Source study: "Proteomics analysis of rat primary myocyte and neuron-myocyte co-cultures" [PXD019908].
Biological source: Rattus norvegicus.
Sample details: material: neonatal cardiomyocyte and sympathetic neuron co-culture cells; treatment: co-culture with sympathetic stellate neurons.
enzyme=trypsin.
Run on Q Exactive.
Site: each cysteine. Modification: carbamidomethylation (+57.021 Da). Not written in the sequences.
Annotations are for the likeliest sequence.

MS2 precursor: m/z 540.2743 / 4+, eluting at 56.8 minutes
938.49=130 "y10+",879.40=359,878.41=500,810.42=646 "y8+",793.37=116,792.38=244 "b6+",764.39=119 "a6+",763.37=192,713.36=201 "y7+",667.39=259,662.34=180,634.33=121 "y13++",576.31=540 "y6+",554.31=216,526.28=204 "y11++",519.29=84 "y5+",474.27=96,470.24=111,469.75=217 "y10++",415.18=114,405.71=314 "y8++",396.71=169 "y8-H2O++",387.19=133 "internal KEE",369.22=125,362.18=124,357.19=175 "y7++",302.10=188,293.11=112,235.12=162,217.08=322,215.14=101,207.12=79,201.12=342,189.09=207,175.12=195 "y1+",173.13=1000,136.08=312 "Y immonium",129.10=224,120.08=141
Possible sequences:
1. IKEEYEVSELGAPHGSASVR, 0.90
Modified residues: none
Elemental formula: C93H148N26O33
Calculated mass: 2157.0702 Da
Precursor error: -1.0 ppm
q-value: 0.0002
Neutral mass: 2157.068 Da
Order not fixed by the main ion series: I1-E6, S8-E9, G11-A12, S16-V19